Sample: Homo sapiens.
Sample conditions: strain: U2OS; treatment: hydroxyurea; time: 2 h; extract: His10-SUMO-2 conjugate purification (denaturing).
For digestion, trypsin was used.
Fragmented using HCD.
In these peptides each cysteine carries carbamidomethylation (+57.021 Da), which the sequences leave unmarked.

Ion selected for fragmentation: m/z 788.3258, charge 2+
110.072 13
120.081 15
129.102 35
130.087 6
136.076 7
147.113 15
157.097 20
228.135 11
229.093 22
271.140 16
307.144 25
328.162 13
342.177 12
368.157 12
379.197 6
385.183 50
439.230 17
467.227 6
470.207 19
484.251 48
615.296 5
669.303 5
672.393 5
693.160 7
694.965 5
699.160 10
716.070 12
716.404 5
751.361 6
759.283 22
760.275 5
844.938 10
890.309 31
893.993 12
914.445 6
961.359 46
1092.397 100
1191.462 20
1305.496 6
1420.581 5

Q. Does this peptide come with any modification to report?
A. Yes, the peptide is modified: carbamylation on the N-terminus.

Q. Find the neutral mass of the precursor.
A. With 1.00728 as the proton mass, (m/z − 1.00728) × 2 = 1574.637 Da.

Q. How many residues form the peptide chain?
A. The peptide is 12 residues long.

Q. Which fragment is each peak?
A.
147.113	y1
307.144	y2
470.207	y3
759.283	y5
961.359	y7
1092.397	y8
1191.462	y9
157.097	b1
271.140	b2
385.183	b3
484.251	b4
615.296	b5
130.087	y1-NH3
368.157	b3-NH3
467.227	b4-NH3
669.303	b6-NH3
129.102	a1
229.093	internal NN
328.162	internal NNV
136.076	imm Y

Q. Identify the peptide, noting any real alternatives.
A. [+43.0058]-INNVMAMCEYCK
Est. probability: 0.99

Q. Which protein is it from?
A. Zinc finger MYM-type protein 4 (ZMYM4, Q5VZL5), residues 722 to 733.